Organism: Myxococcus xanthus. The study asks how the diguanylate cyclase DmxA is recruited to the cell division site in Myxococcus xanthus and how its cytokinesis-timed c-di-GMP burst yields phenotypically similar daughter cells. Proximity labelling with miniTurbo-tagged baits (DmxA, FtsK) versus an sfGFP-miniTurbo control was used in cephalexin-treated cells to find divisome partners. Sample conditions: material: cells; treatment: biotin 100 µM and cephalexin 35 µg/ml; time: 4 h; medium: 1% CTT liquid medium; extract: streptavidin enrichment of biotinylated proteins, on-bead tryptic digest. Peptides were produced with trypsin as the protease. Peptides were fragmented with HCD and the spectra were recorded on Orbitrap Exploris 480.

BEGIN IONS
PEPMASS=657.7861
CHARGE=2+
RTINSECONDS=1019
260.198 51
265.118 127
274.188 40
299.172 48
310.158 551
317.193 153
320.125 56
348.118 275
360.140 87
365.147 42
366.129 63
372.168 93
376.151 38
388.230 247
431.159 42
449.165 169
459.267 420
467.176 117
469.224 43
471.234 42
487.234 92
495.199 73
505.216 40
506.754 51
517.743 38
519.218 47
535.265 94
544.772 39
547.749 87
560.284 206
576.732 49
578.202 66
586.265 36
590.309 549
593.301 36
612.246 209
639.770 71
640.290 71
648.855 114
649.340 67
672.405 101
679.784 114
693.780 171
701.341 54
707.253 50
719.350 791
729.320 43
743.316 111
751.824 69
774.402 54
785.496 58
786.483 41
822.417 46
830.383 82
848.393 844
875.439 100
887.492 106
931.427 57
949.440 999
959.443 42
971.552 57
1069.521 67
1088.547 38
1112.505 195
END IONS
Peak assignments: 317.193 y3; 388.230 y4; 459.267 y5; 590.309 y6; 719.350 y7; 848.393 y8; 949.440 y9; 1112.505 y10; 366.129 b3; 467.176 b4; 701.341 y7-18; 830.383 y8-18; 931.427 y9-18; 547.749 y10-18^2; 348.118 b3-18; 449.165 b4-18; 707.253 b6-18; 265.118 int. YT; 360.140 int. TEE
Peptide: N[Deamidated]SYTEEMAAAAR
Match confidence: secure
Chemical formula: C53H83N15O22S; Precursor error: +1.4 ppm; Backbone bonds with an ion: 8 of 11; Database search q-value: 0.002; Protein: 2-oxoisovalerate dehydrogenase subunit alpha (Q50850); Location: 262-273; Protein's organism: Myxococcus xanthus; Measured neutral mass: 1313.558 Da